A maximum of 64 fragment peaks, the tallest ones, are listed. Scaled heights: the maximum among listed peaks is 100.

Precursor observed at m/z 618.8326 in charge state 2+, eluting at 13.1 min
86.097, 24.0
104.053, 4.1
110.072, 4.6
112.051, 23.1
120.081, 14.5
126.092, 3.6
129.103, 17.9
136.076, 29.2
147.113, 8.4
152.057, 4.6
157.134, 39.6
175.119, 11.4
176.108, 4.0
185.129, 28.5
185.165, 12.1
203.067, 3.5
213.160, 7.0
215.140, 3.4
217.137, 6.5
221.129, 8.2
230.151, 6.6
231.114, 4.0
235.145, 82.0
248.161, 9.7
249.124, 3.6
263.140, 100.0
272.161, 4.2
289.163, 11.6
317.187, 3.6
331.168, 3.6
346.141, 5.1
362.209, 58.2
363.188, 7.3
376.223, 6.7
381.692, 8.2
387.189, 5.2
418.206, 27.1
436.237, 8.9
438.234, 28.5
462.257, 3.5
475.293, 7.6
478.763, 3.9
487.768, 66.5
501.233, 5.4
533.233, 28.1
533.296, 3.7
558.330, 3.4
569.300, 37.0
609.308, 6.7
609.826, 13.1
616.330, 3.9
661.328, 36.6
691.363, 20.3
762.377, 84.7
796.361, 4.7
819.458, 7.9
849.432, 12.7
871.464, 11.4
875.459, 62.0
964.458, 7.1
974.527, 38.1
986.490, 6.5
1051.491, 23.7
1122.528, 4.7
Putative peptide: VYVLTKDEGGR (high)
Modifications: none | Molecular formula: C54H89N15O18 | Calculated mass: 1235.6510 Da | Error: -0.3 ppm | Explained intensity: 71% | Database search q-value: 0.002 | Observed mass: 1235.651 Da | Order not fixed by the main ion series: none
Assigned peaks:
86.097, 24.0 <Imm-L/I>
104.053, 4.1 <?>
110.072, 4.6 <?>
112.051, 23.1 <?>
120.081, 14.5 <?>
126.092, 3.6 <?>
129.103, 17.9 <?>
136.076, 29.2 <Imm-Y>
147.113, 8.4 <?>
152.057, 4.6 <?>
157.134, 39.6 <?>
175.119, 11.4 <y1>
176.108, 4.0 <?>
185.129, 28.5 <?>
185.165, 12.1 <internal-VL-CO>
203.067, 3.5 <?>
213.160, 7.0 <internal-VL>
215.140, 3.4 <internal-LT>
217.137, 6.5 <?>
221.129, 8.2 <?>
230.151, 6.6 <internal-TK>
231.114, 4.0 <?>
235.145, 82.0 <a2>
248.161, 9.7 <?>
249.124, 3.6 <?>
263.140, 100.0 <b2>
272.161, 4.2 <?>
289.163, 11.6 <y3>
317.187, 3.6 <?>
331.168, 3.6 <y6++>
346.141, 5.1 <?>
362.209, 58.2 <b3>
363.188, 7.3 <?>
376.223, 6.7 <internal-YVL>
381.692, 8.2 <y7++>
387.189, 5.2 <?>
418.206, 27.1 <y4>
436.237, 8.9 <?>
438.234, 28.5 <y8++>
462.257, 3.5 <?>
475.293, 7.6 <b4>
478.763, 3.9 <y9-H2O++>
487.768, 66.5 <y9++>
501.233, 5.4 <?>
533.233, 28.1 <y5>
533.296, 3.7 <?>
558.330, 3.4 <b5-H2O>
569.300, 37.0 <y10++>
609.308, 6.7 <?>
609.826, 13.1 <parent-H2O++>
616.330, 3.9 <?>
661.328, 36.6 <y6>
691.363, 20.3 <?>
762.377, 84.7 <y7>
796.361, 4.7 <?>
819.458, 7.9 <b7>
849.432, 12.7 <?>
871.464, 11.4 <?>
875.459, 62.0 <y8>
964.458, 7.1 <?>
974.527, 38.1 <y9>
986.490, 6.5 <?>
1051.491, 23.7 <?>
1122.528, 4.7 <?>

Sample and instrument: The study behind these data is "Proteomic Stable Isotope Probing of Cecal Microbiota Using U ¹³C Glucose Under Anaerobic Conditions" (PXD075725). Conditions of this sample: organism: mouse cecal microbiota; treatment: 100% U-13C glucose labelling; medium: deoxygenated M9 medium with 0.3 g/L sodium thioglycolate; setting: anaerobic incubation. Cleaved with trypsin. MS instrument: Orbitrap Fusion Lumos | fragmentation: HCD.